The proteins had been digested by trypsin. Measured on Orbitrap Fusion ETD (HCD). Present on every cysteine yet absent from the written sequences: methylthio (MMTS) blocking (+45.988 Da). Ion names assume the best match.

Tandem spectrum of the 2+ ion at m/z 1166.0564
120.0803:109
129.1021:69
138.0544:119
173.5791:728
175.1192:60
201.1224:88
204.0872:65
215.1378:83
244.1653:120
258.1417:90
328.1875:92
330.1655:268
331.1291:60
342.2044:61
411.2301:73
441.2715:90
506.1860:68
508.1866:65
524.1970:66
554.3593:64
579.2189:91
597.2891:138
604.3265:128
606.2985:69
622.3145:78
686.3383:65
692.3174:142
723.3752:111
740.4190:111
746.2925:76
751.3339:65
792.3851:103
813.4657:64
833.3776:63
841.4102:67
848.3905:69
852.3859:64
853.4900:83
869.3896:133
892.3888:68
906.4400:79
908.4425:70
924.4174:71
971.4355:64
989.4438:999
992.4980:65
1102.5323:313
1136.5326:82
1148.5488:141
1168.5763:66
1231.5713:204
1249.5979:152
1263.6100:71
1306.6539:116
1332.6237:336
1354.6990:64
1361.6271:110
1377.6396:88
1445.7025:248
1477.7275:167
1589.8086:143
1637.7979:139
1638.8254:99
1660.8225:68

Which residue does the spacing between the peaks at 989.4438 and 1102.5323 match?
Measured gap 113.0885 versus residue mass 113.0841: a match to leucine or isoleucine (L/I).

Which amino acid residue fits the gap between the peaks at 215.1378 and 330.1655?
Gap of 115.0277 observed, consistent with residue mass 115.0269 for aspartate (D).

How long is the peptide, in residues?
21 residues in total.

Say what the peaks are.
y_1-18 129.1021
b_2 215.1378
y_2 244.1653
b_3 330.1655
internal LDL 342.2044
y_4 508.1866
y_5 579.2189
internal PAELAD 597.2891
y_6 692.3174
b_8-17 869.3896
y_8 892.3888
y_9-18 971.4355
y_9 989.4438
y_18-18^2+ 992.4980
y_10 1102.5323
y_11 1231.5713
y_12 1332.6237
y_13 1445.7025

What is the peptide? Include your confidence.
TLDLSNNQLTEIPAELADCPK
Probability: 0.90
Close rivals: -

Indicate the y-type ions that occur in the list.
y2, y4, y5, y6, y8, y9, y10, y11, y12 and y13.

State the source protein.
Leucine-rich repeat-containing protein 47 (Lrrc47, Q505F5), residues 208 to 228.